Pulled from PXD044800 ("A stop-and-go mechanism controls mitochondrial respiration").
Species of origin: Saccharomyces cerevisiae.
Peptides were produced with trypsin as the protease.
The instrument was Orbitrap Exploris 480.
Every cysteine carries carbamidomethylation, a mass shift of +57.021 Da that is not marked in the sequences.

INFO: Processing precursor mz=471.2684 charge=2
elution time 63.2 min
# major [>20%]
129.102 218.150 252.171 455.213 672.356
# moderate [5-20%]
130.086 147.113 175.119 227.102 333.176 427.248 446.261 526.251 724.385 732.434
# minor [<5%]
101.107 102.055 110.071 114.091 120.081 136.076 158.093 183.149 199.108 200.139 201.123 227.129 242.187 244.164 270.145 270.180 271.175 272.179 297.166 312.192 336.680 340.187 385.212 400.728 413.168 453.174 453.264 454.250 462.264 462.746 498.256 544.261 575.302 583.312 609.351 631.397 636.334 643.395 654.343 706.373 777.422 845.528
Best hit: [Formyl]-IKPEIDAK
Probability: 90%
Calculated monoisotopic mass: 940.5229 Da
Error: -0.7 ppm
Intensity explained: 84%
Bond coverage: 7 of 7
Protein match: ATP synthase subunit d, mitochondrial (ATP7, P30902)
Measured neutral mass: 940.522 Da
Order taken from the database: none
Fragment annotation: {"Imm-K": 101.107, "Imm-E": 102.055, "a1": 114.091, "y1-H2O": 129.102, "y1-NH3": 130.086, "y1": 147.113, "internal PE-CO": 199.108, "y2-H2O": 200.139, "y2-NH3": 201.123, "y2": 218.150, "internal PE": 227.102, "a2": 242.187, "b2-H2O": 252.171, "b2": 270.180, "y3": 333.176, "y6(2+)": 336.680, "internal PEI": 340.187, "y7(2+)": 400.728, "y4": 446.261, "internal PEID": 455.213, "precursor-H2O(2+)": 462.264, "internal PEIDA": 526.251, "y5": 575.302, "b5": 609.351, "y6-H2O": 654.343, "y6": 672.356, "b6-H2O": 706.373, "b6": 724.385, "b7-H2O": 777.422}